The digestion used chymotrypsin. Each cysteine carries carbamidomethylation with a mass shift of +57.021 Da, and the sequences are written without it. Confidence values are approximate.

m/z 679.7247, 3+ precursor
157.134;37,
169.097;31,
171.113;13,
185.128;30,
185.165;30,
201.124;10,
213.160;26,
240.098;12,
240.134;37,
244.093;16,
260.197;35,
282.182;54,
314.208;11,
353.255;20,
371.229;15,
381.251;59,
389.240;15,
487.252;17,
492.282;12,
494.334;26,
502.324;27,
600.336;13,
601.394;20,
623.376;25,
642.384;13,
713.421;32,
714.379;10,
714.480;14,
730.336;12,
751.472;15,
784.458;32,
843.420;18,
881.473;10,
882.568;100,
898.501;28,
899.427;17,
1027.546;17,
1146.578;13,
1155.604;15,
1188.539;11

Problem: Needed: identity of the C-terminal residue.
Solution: Leucine or isoleucine, symbol L/I.

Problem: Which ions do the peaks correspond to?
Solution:
* 260.197 = y2 +KL
* 389.240 = y3 +E
* 502.324 = y4 +I
* 601.394 = y5 +V
* 714.480 = y6 +L
* 882.568 = y8 +PA
* 185.128 = b2 +AL
* 642.384 = b6
* 713.421 = b7 +A
* 784.458 = b8 +A
* 898.501 = b9 +N
* 1027.546 = b10 +E
* 1155.604 = b11 +Q
* 371.229 = y3-18
* 881.473 = b9-17
* 157.134 = a2
* 169.097 = int PA
* 185.165 = int LV-28
* 213.160 = int LV
* 244.093 = int NE
* 282.182 = int PAL
* 381.251 = int PALV
* 494.334 = int PALVI
* 623.376 = int PALVIE

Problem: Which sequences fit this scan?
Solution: ALIKDTAANEQPALVIEKL
Estimated probability: 0.99
Next best: none

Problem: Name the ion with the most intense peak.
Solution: The ion y8 gives the peak at m/z 882.568; it corresponds to the last 8 residues (PALVIEKL), charge 1+.

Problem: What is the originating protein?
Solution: Serine/threonine-protein phosphatase 2A regulatory subunit pptr-1 (pptr-1, O18178), residues 74 to 92.

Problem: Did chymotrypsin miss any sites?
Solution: Yes: after L2 and L14 (2 in all).